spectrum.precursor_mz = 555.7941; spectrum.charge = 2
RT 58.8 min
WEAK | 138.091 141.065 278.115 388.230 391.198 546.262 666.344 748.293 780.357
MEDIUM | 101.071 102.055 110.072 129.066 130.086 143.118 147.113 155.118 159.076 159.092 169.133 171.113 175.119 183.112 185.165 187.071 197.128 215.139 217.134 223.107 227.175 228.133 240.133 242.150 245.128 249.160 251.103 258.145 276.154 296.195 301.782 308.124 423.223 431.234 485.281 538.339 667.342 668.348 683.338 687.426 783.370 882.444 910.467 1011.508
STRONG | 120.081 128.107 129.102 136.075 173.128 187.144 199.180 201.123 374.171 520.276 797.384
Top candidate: VTINYPFEK
Estimated probability: 99%
Mods: none
Theoretical neutral mass: 1109.5757 Da
Precursor mass error: -1.9 ppm
Bonds covered: 8 of 8
What each peak is:
147.11,y(1)
276.15,y(2)
423.22,y(3)
520.28,y(4)
683.34,y(5)
797.38,y(6)
910.47,y(7)
1011.51,y(8)
201.12,b(2)
129.10,y(1)-H2O
130.09,y(1)-NH3
258.15,y(2)-H2O
780.36,y(6)-NH3
183.11,b(2)-H2O
296.20,b(3)-H2O
173.13,a(2)
187.14,int TI-CO
197.13,int TI-H2O
215.14,int TI
217.13,int PF-CO
228.13,int IN
245.13,int PF
278.12,int NY
374.17,int PFE
391.20,int INY
102.06,imm. E
120.08,imm. F
136.08,imm. Y

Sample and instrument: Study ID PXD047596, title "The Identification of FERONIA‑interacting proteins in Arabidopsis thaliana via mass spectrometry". Sampled organism(s): Arabidopsis thaliana. Enzyme used for proteolysis: trypsin. Precursors were fragmented using HCD; instrument: Q Exactive HF-X.